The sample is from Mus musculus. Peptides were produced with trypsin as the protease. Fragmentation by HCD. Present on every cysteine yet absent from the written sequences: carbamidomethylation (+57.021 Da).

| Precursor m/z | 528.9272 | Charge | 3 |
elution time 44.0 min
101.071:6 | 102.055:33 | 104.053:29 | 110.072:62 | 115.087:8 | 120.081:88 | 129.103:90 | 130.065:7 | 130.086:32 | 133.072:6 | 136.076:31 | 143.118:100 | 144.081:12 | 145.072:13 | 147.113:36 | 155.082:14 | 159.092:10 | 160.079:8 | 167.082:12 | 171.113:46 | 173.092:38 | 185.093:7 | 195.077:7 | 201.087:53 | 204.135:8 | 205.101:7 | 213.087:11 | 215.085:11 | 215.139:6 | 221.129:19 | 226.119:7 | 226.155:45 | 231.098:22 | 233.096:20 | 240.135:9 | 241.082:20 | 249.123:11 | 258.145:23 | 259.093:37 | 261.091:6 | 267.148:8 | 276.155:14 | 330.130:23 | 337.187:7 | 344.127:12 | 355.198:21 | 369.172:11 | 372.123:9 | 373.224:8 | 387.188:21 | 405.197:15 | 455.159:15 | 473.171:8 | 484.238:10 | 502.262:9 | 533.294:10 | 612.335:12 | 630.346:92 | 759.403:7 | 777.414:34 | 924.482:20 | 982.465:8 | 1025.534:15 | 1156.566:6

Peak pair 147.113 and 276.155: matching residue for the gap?
They sit 129.042 apart, and that matches glutamate (E) (residue mass 129.043).

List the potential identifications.
VAEEMTFFPKEEK
Match confidence: 0.99
Not ruled out: none close

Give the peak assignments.
143.118 [a2], 630.346 [y5], 129.103 [y1-H2O], 120.081 [Imm-F], 201.087 [internal AE], 171.113 [b2], 226.155 [internal PK], 173.092 [internal AE-CO], 259.093 [internal EE], 147.113 [y1], 777.414 [y6], 102.055 [Imm-E], 130.086 [y1-NH3], 104.053 [Imm-M], 258.145 [y2-H2O], 330.130 [internal AEE], 231.098 [internal EE-CO], 387.188 [y3-H2O], 355.198 [internal PKE], 924.482 [y7], 233.096 [internal MT], 241.082 [internal EE-H2O], 221.129 [internal TF-CO], 1025.534 [y8], 405.197 [y3], 276.155 [y2], 612.335 [y5-H2O], 215.085 [internal MT-H2O], 249.123 [internal TF], 484.238 [internal PKEE], 533.294 [y4], 267.148 [y4++], 373.224 [internal FPK], 337.187 [internal PKE-H2O], 759.403 [y6-H2O], 205.101 [internal MT-CO], 261.091 [internal EM], 1156.566 [y9]